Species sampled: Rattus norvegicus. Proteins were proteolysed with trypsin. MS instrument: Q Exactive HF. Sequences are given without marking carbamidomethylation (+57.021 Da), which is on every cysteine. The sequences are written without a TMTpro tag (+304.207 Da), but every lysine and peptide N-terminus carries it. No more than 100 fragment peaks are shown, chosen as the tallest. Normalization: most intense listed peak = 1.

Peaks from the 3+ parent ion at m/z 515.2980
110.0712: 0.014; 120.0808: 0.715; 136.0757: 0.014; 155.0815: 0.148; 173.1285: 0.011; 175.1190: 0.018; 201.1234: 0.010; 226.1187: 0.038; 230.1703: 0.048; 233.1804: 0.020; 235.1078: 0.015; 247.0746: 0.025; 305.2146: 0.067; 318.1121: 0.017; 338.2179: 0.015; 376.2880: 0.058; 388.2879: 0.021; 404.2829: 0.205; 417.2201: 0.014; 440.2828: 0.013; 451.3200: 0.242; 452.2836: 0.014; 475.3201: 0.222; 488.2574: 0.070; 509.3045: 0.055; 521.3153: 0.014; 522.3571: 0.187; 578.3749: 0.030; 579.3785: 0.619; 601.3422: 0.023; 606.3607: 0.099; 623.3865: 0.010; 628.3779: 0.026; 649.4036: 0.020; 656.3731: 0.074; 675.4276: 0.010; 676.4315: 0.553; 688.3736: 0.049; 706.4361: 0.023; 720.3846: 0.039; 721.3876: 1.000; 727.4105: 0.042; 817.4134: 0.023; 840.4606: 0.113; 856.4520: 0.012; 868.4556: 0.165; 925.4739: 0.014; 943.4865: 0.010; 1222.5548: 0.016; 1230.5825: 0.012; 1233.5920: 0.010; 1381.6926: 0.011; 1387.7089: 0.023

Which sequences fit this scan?
1) VAMDFPGAK, probability 99%

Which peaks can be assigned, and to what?
451.32 [y1]; 522.36 [y2]; 579.38 [y3]; 676.43 [y4]; 404.28 [b1]; 475.32 [b2]; 606.36 [b3]; 721.39 [b4]; 868.46 [b5]; 376.29 [a1]; 840.46 [a5]; 155.08 [int(PG)]; 226.12 [int(PGA)]; 247.07 [int(MD)]; 318.11 [int(AMD)]; 120.08 [imm. F]; 305.21 [cleaved tag]

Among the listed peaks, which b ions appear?
b1, b2, b3, b4 and b5.

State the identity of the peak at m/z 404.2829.
The signal at m/z 404.2829 corresponds to b1, namely the first residue (V), charge 1+.

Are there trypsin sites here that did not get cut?
No site was missed.